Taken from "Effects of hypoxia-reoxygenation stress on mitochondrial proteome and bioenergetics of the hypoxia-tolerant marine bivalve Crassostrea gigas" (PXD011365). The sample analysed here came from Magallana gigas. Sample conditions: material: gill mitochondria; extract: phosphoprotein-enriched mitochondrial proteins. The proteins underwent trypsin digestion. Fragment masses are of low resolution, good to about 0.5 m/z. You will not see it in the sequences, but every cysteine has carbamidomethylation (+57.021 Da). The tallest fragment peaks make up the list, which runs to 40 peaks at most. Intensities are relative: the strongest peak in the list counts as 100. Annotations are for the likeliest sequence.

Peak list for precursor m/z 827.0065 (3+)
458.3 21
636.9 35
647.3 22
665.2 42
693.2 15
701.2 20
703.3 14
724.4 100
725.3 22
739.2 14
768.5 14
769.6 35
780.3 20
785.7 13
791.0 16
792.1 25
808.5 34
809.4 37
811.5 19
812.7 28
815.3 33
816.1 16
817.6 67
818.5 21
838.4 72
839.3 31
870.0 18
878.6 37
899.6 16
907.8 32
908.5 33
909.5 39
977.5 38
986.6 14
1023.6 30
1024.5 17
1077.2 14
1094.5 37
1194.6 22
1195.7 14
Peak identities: b11^2 (636.9), b6-H2O (647.3), b6 (665.2), b12^2 (693.2), y5 (724.4), y5 iso1 (725.3), b7 (780.3), b14^2 (785.7), y6 (838.4), y6 iso1 (839.3), b16^2 (878.6), y15^2 (907.8), y7 (909.5), y8 (1023.6), y8 iso1 (1024.5), y9 (1094.5)
Possible sequences: {"SCCTGVDQSNYIANANPECYR": "90%"}
Modifications: only the fixed ones
Chemical formula: C99H151N31O38S3
Error: -0.9 ppm
Explained intensity: 49%
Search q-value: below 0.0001
Neutral mass: 2477.998 Da
Order taken from the database: S1-V6, Q8-Y11, P17-R21